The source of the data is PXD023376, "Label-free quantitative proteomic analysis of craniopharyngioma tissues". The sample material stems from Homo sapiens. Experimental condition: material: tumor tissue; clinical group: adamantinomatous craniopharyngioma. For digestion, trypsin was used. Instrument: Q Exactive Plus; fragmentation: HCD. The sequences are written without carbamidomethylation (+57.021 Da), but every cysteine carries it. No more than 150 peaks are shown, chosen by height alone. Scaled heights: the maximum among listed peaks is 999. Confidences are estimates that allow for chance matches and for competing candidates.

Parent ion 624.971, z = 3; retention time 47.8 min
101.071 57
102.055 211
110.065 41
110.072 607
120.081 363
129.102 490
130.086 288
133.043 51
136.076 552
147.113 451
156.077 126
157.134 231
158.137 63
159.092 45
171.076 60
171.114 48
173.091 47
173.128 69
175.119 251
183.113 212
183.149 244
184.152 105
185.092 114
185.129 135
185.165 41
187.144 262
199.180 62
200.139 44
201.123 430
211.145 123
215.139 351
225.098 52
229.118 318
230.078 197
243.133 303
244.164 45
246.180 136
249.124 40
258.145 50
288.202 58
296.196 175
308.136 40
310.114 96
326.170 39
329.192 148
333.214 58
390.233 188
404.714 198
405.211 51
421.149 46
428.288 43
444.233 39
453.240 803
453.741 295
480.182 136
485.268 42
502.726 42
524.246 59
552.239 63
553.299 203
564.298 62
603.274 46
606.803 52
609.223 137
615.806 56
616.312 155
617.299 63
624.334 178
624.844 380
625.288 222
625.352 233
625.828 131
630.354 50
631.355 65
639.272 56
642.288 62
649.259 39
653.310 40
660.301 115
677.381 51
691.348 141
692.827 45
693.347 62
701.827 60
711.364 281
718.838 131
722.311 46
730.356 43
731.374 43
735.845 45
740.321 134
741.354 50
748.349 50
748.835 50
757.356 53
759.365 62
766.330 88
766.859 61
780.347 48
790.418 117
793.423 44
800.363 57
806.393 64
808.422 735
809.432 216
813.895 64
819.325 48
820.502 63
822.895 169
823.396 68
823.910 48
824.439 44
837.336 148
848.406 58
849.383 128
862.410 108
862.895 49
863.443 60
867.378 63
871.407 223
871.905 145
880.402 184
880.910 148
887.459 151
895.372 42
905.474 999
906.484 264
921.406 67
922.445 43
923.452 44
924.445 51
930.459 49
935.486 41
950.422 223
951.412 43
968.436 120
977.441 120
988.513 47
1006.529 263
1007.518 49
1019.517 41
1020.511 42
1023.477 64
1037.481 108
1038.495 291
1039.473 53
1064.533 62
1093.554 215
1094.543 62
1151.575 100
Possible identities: {"LS(+27.99)LEGDHSTPPSAYGSVK": 0.50, "other": 0.50}
Measured neutral mass: 1871.891 Da
Peak labels:
- 147.113: y1
- 246.180: y2
- 333.214: y3
- 390.233: y4
- 553.299: y5
- 711.364: y7
- 808.422: y8
- 404.714: y8++
- 905.474: y9
- 453.240: y9++
- 1006.529: y10
- 1093.554: y11
- 615.806: y12++
- 701.827: y14++
- 822.895: y16++
- 880.402: y17++
- 229.118: b2
- 780.347: b7
- 867.378: b8
- 968.436: b9
- 129.102: y1-H2O
- 130.086: y1-NH3
- 693.347: y7-H2O
- 790.418: y8-H2O
- 887.459: y9-H2O
- 444.233: y9-H2O++
- 988.513: y10-H2O
- 606.803: y12-H2O++
- 692.827: y14-H2O++
- 757.356: y15-H2O++
- 813.895: y16-H2O++
- 871.407: y17-H2O++
- 849.383: b8-H2O
- 950.422: b9-H2O
- 524.246: b10-H2O++
- 201.123: a2
- 185.092: internal PS
- 215.139: internal LE-CO
- 225.098: internal HS
- 243.133: internal LE
- 310.114: internal GDH
- 102.055: immonium E
- 110.072: immonium H
- 136.076: immonium Y
- 405.211: y8++ iso1
- 453.741: y9++ iso1
- 809.432: y8 iso1
- 823.396: y16++ iso1
- 871.905: y17-H2O++ iso1
- 880.910: y17++ iso1
- 906.484: y9 iso1